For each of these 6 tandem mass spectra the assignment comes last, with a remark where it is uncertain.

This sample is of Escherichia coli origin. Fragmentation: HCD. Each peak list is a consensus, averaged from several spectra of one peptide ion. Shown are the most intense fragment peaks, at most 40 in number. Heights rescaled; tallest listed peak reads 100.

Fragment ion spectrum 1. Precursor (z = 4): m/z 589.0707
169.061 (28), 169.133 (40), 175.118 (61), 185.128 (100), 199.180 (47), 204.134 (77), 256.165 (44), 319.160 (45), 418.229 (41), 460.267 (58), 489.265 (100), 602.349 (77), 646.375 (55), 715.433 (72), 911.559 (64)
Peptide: AIEAEITAQASQGATPVLLAVDGK (highly likely)
Protein: Copper-exporting P-type ATPase (copA, Q59385)
Fragment annotation: b2 185.128, y5 489.265, y2 204.134, y6 602.349, y7 715.433, y9 911.559, y3 319.160, y4 418.229

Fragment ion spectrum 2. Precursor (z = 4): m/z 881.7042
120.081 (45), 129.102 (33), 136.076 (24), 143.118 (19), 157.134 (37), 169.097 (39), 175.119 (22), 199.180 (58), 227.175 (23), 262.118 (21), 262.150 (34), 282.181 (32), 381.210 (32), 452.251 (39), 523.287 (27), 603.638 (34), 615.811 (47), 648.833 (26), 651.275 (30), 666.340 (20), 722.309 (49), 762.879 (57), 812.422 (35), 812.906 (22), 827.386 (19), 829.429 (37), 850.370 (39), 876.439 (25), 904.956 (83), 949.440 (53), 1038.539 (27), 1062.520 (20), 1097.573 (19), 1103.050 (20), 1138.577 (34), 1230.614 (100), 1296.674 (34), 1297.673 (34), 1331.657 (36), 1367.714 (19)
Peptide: ALNN[Deamidated]KDKPEDAVLDVQGIATVTPAIVQAC[Carbamidomethyl]TQDK (about even); alternatively ALN[Deamidated]NKDKPEDAVLDVQGIATVTPAIVQAC[Carbamidomethyl]TQDK (about even)
Protein: Acid stress chaperone HdeA (hdeA, P0AES9)
Fragment annotation, assuming the first: y11 1230.614, b17(2+) 904.956, b14(2+) 762.879, y8 949.440, y6 722.309, y11(2+) 615.811, y7 850.370, int(PA) 169.097, a2 157.134, y12 1331.657, b15(2+) 812.422, b17(3+) 603.638, b22-H2O(2+) 1138.577, y1-H2O 129.102, int(PAI) 282.181, y5 651.275, b20-H2O(2+) 1038.539, b12(2+) 648.833, b16(2+) 876.439, y12(2+) 666.340, y9 1062.520

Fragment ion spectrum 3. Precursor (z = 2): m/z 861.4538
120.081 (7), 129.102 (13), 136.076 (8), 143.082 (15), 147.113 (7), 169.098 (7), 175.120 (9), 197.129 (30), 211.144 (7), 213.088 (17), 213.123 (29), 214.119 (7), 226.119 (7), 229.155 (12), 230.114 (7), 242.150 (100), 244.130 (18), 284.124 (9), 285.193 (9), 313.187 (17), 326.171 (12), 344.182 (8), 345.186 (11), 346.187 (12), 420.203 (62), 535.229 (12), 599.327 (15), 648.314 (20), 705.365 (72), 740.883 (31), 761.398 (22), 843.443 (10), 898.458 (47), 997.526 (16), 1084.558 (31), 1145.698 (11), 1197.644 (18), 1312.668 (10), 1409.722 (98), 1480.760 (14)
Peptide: AAVAPDLSVHLLDGMGR (almost certain)
Fragment annotation: b3 242.150, y13 1409.722, y13(2+) 705.365, y4 420.203, y8 898.458, y14(2+) 740.883, y10 1084.558, y7 761.398, y6 648.314, y11 1197.644, int(PD) 213.088, b4 313.187, y9 997.526, b2 143.082, y11(2+) 599.327, y14 1480.760, int(PDL) 326.171, y5 535.229, y12 1312.668, a4 285.193, y1 175.120, int(APD) 284.124, int(AP) 169.098

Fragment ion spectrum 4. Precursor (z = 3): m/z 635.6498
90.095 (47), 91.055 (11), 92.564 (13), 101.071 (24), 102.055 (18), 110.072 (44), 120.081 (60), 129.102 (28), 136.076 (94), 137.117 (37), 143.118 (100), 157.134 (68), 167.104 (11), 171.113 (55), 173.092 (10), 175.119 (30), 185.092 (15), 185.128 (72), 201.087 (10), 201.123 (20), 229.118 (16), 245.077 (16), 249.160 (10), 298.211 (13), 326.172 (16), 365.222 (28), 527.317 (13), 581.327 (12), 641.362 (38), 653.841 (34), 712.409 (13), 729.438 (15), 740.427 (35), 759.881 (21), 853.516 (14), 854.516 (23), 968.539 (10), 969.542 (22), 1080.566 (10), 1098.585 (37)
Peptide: ALSN[Deamidated]PDLYEGDGELRVR (highly likely)
Protein: Chaperone protein HtpG (htpG, P0A6Z3)
Fragment annotation: imm. Y 136.076, b2 185.128, a2 157.134, y11(2+) 653.841, y1 175.119, y6(2+) 365.222, y13(2+) 759.881, imm. E 102.055, int(PDL) 326.172, y6 729.438, y6-NH3 712.409

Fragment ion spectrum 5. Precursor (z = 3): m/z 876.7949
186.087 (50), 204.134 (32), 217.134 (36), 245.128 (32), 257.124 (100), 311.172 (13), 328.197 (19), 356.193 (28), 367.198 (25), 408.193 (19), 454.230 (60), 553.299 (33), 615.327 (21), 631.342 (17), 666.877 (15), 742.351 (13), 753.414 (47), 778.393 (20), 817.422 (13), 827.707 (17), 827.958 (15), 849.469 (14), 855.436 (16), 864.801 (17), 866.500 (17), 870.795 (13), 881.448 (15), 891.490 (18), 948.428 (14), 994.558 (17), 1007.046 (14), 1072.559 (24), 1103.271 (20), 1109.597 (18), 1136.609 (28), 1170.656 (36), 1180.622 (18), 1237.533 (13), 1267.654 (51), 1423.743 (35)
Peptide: ANAVKMYLQ[Deamidated]GKGVSADQISIVSYGK (almost certain)
Protein: Peptidoglycan-associated lipoprotein (pal, P0A912)
Fragment annotation: b3 257.124, y4 454.230, y12 1267.654, b2 186.087, y7 753.414, y14 1423.743, y5 553.299, y2 204.134, b4 356.193, y3 367.198, b6 615.327, b7 778.393, a4 328.197, int(MYL) 408.193, y11 1180.622, y8 866.500, y9 994.558, y8-NH3 849.469, parent-H2O(3+) 870.795

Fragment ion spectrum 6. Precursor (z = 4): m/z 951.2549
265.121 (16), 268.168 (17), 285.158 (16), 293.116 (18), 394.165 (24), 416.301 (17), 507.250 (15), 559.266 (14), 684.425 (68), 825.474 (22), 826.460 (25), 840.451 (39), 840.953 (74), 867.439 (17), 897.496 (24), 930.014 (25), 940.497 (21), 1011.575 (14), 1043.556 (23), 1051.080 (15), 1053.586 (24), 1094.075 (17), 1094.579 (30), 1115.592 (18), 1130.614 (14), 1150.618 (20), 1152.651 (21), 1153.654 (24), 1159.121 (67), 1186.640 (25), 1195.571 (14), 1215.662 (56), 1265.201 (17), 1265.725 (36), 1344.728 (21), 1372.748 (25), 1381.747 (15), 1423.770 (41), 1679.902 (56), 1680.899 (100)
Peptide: AMLQDIATLTGGTVISEEIGMVLEKATLEDLGQAKR (highly likely)
Fragment annotation: y21(2+) 1159.121, y22(2+) 1215.662, y32(2+) 1679.902, y17(2+) 930.014, b14 1372.748, b9-NH3 940.497, a14 1344.728, y21-NH3(2+) 1150.618, b11 1115.592, y23(2+) 1265.201, y19(2+) 1051.080, y10 1130.614, y9-H2O 1011.575, b5 559.266